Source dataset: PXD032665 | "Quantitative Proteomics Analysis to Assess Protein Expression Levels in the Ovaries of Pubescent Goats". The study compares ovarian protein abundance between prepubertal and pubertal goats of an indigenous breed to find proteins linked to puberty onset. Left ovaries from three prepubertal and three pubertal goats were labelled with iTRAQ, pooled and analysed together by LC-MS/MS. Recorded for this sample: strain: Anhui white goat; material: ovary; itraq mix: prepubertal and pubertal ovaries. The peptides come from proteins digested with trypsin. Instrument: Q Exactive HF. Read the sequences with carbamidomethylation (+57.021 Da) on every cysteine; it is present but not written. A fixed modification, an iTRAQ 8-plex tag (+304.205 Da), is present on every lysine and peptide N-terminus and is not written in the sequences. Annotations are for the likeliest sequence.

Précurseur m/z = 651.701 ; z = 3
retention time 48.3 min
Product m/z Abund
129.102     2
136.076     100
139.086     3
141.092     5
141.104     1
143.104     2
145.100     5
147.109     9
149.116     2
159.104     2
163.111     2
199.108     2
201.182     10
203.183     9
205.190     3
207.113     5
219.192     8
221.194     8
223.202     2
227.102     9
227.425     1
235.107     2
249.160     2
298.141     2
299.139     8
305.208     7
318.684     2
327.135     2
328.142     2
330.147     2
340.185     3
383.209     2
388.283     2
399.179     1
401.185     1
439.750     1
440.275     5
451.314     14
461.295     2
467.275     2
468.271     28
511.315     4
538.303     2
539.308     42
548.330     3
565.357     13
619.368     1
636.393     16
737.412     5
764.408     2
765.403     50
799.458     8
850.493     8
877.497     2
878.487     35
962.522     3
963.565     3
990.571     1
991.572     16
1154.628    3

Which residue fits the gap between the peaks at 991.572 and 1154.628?
The peaks are 163.056 apart, matching tyrosine (Y) with residue mass 163.063.

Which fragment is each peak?
* 451.314 = y1 +K
* 565.357 = y2 +N
* 636.393 = y3 +A
* 799.458 = y4 +Y
* 962.522 = y5 +Y
* 538.303 = y6++ +L
* 468.271 = b1 +Y
* 539.308 = b2 +A
* 765.403 = b4 +PE
* 878.487 = b5 +L
* 991.572 = b6 +L
* 1154.628 = b7 +Y
* 548.330 = y2-NH3
* 619.368 = y3-NH3
* 440.275 = a1
* 511.315 = a2
* 737.412 = a4
* 850.493 = a5
* 199.108 = int. PE-CO
* 207.113 = int. YA-CO
* 227.102 = int. PE
* 235.107 = int. YA
* 340.185 = int. PEL
* 136.076 = imm Y
* 305.208 = tag ion

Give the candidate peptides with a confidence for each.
{"YAPELLYYANK": 0.99}

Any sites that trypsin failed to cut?
No, none.

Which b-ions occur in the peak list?
b1, b2, b4, b5, b6 and b7.

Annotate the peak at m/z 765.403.
m/z 765.403 is due to b4, that is, the first 4 residues (YAPE), charge 1+.